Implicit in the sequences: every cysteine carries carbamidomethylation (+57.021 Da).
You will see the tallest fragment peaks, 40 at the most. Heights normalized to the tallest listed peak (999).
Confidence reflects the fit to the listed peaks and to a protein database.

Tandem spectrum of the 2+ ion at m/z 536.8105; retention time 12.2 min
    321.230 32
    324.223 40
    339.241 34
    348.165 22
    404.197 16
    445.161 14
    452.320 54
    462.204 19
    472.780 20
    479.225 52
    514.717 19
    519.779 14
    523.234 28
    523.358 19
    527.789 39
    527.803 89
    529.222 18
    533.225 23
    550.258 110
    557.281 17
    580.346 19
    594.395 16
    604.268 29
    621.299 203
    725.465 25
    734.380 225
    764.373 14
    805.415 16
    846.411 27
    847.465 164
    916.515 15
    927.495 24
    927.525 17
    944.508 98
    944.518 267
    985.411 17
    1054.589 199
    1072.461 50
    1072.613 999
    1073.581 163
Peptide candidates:
1. KPIIAANW[Dioxidation]K (90%)
Chemical formula: C50H81N13O13; Monoisotopic mass: 1071.6077 Da; Intensity explained: 73%; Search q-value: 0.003; Species: Akkermansia muciniphila; Order taken from the database: N7-K9
Fragment annotation: 1072.613 p | 944.518 y8 | 734.380 y6 | 621.299 y5 | 847.465 y7 | 550.258 y4 | 527.803 p-H2O 2+ | 452.320 b4 | 479.225 y3 | 339.241 b3 | 321.230 b3-H2O | 604.268 y5-NH3 | 927.495 y8-NH3 | 533.225 y4-NH3 | 523.358 b5 | 580.346 int PIIAAN | 462.204 y3-NH3 | 594.395 b6

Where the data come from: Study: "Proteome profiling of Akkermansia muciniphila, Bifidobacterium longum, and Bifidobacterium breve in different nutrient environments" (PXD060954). The biological source of the sample is Akkermansia muciniphila ATCC BAA-835. Recorded for this sample: strain: ATCC BAA-835; treatment: monoculture; medium: BHI base medium; material: cell pellet; time: 24 h. Enzymatic digestion was performed using trypsin. Source instrument: timsTOF Pro.